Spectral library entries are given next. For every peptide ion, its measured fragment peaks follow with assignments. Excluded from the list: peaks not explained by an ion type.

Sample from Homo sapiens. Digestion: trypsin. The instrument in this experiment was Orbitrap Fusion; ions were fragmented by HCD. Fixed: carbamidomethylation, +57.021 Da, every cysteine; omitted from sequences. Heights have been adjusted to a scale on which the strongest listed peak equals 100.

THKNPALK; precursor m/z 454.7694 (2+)
129.102[100] "y(1)-H2O"
130.086[64] "y(1)-NH3"
147.112[77] "y(1)"
239.114[97] "b(2)"
242.186[25] "y(2)-H2O"
260.197[25] "y(2)"
404.247[42] "y(7)++"
428.288[59] "y(4)"
542.331[40] "y(5)"
670.428[59] "y(6)"
Est. probability: 99%

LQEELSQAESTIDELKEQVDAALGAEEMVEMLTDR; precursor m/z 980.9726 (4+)
173.128[14] "int. LS-CO"
175.118[36] "y(1)"
187.107[19] "int. VD-CO"
201.087[11] "int. AE"
201.123[15] "int. LS"
215.102[16] "int. VD"
225.123[11] "b(2)-NH3"
229.119[16] "int. ID"
242.150[30] "b(2)"
258.109[20] "int. QE"
259.092[28] "int. EE"
290.147[19] "y(2)"
371.194[18] "b(3)"
387.152[22] "int. QEE"
391.194[49] "y(3)"
500.230[24] "b(4)"
504.278[40] "y(4)"
613.317[13] "b(5)"
618.299[12] "y(5)-NH3"
635.318[61] "y(5)"
764.362[100] "y(6)"
863.430[79] "y(7)"
899.447[25] "b(8)"
994.470[67] "y(8)"
1028.488[23] "b(9)"
1123.512[56] "y(9)"
1252.562[38] "y(10)"
Est. probability: 99%

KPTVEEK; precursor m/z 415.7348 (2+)
129.102[100] "y(1)-H2O"
130.086[30] "y(1)-NH3"
147.113[31] "y(1)"
226.154[8] "b(2)"
258.143[13] "y(2)-H2O"
276.153[12] "y(2)"
280.164[10] "int. PTV-H2O"
298.174[7] "int. PTV"
351.686[12] "y(6)++"
387.186[21] "y(3)-H2O"
405.194[11] "y(3)"
427.215[15] "int. PTVE"
504.261[18] "y(4)"
556.259[9] "int. PTVEE"
587.296[5] "y(5)-H2O"
605.317[24] "y(5)"
702.369[49] "y(6)"
Est. probability: 99%